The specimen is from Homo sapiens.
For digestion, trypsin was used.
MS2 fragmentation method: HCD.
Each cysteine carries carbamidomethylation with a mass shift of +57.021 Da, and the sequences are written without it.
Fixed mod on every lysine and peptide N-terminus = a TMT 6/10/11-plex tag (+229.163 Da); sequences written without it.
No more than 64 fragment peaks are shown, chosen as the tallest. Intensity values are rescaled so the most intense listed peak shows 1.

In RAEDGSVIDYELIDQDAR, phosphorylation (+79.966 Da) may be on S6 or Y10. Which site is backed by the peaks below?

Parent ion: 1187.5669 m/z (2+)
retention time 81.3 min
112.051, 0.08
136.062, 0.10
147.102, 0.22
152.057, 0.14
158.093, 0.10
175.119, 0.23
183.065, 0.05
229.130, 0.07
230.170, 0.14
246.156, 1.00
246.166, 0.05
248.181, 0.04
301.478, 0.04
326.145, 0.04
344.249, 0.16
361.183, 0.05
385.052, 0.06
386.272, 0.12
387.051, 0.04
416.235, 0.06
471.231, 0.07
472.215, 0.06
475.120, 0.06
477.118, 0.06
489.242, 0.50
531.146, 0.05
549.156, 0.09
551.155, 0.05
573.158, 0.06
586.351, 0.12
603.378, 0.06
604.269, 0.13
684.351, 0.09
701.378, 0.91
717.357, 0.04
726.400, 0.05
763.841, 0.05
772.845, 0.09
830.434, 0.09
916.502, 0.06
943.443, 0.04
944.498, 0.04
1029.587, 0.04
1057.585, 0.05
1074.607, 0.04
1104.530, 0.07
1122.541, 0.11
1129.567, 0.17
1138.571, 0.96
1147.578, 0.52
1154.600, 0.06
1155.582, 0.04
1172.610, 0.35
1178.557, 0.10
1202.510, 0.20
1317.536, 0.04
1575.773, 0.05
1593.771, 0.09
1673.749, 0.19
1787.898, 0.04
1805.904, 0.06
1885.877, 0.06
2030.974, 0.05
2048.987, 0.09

The signal assigned to b(8) at 1057.585, b(9) at 1172.610 and y(9) at 1202.510 is compatible with Y10 and not with S6. The position is Y10, as in RAEDGSVIDY(+79.97)ELIDQDAR.

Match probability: 99%
Annotation: 158.093 y(1)-NH3, 175.119 y(1), 229.130 y(2)-NH3, 230.170 whole tag, 246.156 y(2), 361.183 y(3), 386.272 b(1), 471.231 y(4)-H2O, 472.215 y(4)-NH3, 489.242 y(4), 586.351 b(3), 604.269 y(5), 684.351 b(4)-NH3, 701.378 b(4), 717.357 y(6), 763.841 b(11)-H2O^2+, 772.845 b(11)^2+, 830.434 y(7), 916.502 a(7), 943.443 b(14)^2+, 944.498 b(7), 1029.587 a(8), 1057.585 b(8), 1138.571 p-H3PO4^2+, 1154.600 b(9)-H2O, 1155.582 b(9)-NH3, 1172.610 b(9), 1178.557 p-H2O^2+, 1202.510 y(9), 1317.536 y(10), 1673.749 y(14), 1885.877 b(14)